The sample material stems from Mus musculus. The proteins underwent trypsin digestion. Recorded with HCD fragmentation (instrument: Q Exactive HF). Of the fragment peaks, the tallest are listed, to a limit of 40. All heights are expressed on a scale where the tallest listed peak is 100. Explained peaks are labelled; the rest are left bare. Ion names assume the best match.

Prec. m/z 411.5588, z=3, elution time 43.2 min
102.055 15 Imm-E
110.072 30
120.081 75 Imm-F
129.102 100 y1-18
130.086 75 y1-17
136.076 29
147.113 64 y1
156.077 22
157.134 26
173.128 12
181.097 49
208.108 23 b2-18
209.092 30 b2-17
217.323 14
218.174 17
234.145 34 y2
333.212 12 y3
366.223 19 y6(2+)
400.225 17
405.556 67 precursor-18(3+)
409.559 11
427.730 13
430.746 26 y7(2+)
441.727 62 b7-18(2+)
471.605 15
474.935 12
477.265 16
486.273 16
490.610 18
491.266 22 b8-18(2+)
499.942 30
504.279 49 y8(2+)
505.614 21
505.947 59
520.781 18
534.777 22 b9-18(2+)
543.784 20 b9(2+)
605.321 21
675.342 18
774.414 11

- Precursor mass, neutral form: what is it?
  Neutral mass: 1231.655 Da; formula: (m/z − 1.00728) × 3.

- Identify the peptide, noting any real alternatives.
  QPFERLEVSK
Certainty: high, 99%

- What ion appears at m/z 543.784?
  m/z 543.784 is identified as b9(2+), representing the first 9 residues (QPFERLEVS), charge 2+.

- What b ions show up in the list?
  b9.

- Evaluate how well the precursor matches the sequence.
  Compared with the calculated m/z (411.5593), the error amounts to -1.2 ppm.